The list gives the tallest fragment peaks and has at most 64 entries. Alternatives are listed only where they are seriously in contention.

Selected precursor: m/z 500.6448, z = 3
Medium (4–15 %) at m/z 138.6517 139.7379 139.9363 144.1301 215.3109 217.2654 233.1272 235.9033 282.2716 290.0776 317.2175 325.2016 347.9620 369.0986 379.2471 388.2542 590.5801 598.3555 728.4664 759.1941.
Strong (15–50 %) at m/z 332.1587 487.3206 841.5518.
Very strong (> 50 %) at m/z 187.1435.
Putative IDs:
1. TIPYALLLQVAGLK (confidence 90%)
PTMs: none
Formula: C72H122N16O18
Monoisotopic mass: 1498.9123 Da
Precursor mass error: +0.2 ppm
Bonds covered: 5 of 13
Observed mass: 1498.913 Da
Residues whose order the peaks leave open: T1-L6, L8-Q9, G12-K14
Annotation: a(2) (187.14), y(3) (317.22), internal-PYA (332.16), y(4) (388.25), y(5) (487.32), y(6)-NH3 (598.36), y(7) (728.47), y(8) (841.55)

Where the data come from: The sample was sourced from Arabidopsis thaliana. Co-immunoprecipitation with anti-YFP beads coupled to shotgun proteomics was used to identify proteins bound to the plastid protein MKIP1 in Arabidopsis lines expressing MKIP1-YFP, with untransformed wild-type (Col-0) plants as controls. Three independent experiments with multiple replicate plants were analysed separately. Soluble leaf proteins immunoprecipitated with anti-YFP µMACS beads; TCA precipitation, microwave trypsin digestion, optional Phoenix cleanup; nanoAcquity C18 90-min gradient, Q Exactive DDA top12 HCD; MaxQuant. Recorded for this sample: strain: Col-0; extract: anti-YFP co-immunoprecipitate. The digesting enzyme was trypsin. The peptides were measured on Q Exactive. Note that fragments of known charge are reported as if singly charged.